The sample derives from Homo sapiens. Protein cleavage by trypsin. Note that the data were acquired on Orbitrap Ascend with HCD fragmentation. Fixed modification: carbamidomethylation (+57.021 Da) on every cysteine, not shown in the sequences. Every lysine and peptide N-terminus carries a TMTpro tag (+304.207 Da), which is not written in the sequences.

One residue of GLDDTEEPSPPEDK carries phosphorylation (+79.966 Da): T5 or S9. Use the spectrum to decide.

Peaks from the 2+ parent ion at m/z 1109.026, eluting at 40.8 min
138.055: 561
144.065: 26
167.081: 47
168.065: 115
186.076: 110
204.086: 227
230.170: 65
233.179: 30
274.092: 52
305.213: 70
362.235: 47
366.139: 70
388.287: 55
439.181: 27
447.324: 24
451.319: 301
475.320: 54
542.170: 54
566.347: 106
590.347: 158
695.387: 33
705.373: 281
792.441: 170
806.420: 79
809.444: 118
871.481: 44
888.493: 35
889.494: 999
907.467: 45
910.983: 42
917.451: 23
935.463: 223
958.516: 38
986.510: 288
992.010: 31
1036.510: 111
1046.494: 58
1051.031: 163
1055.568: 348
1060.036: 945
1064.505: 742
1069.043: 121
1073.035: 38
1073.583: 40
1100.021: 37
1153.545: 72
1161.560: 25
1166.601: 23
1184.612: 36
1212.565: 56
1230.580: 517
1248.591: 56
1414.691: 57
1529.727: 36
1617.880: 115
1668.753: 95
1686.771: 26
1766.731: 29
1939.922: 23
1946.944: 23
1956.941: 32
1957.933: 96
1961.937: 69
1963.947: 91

Modification at S9 explains b5 at 806.420, b6 at 935.463 and b7 at 1064.505; modification at T5 does not. The peptide is GLDDTEEPS[+79.9663]PPEDK, with the modification on S9.

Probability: 99%
What each peak is: 889.494 [y5], 1060.036 [precursor-H3PO4++], 1064.505 [b7], 1230.580 [b9-H3PO4], 1055.568 [y7-H3PO4], 451.319 [y1], 705.373 [b4], 935.463 [b6], 792.441 [y4], 590.347 [b3], 1036.510 [a7], 566.347 [y2], 1668.753 [b13-H3PO4], 806.420 [b5], 1153.545 [y7], 305.213 [cleaved tag], 1046.494 [b7-H2O], 1414.691 [y10-H3PO4], 475.320 [b2], 362.235 [b1], 907.467 [a6], 871.481 [y5-H2O], 958.516 [y6-H3PO4], 1100.021 [precursor-H2O++], 1184.612 [y8-H3PO4], 1529.727 [y11-H3PO4], 695.387 [y3], 1766.731 [b13], 439.181 [PPED internal], 1161.560 [b8], 447.324 [a2], 917.451 [b6-H2O]